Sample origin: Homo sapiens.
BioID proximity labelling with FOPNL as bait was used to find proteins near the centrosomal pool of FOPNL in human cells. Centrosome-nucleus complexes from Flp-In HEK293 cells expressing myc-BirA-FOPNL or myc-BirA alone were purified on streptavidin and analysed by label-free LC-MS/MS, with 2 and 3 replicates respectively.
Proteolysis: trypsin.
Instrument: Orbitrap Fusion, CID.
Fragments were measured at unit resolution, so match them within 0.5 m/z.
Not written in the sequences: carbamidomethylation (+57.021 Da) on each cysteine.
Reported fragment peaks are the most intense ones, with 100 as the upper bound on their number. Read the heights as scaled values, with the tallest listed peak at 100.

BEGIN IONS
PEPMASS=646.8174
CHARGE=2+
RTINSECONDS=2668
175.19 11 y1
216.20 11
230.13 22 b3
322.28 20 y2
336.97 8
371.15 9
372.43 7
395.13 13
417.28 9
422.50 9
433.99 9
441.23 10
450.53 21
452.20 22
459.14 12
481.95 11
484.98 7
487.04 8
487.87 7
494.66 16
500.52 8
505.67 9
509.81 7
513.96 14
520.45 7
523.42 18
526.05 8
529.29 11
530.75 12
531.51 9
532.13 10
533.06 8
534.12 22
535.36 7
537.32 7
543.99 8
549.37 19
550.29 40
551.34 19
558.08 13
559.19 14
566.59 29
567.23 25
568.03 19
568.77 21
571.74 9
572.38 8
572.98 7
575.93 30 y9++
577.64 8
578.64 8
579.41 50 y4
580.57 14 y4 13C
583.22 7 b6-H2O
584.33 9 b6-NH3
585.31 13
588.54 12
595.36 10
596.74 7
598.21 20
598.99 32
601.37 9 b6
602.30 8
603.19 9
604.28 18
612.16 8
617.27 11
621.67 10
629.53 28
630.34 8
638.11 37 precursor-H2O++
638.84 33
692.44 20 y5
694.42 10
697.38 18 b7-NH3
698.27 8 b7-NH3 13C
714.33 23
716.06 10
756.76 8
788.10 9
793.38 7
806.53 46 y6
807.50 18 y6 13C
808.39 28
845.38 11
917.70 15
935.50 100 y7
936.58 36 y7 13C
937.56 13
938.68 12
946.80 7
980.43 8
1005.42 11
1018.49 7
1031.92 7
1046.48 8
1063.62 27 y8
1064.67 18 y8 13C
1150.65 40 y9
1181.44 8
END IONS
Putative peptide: AASQENLEQFR
Assignment confidence: 0.99
Mods: none; Calculated mass: 1291.6157 Da; Explained intensity: 34%; Neutral mass: 1291.620 Da; Cleavage: one end was not made by the enzyme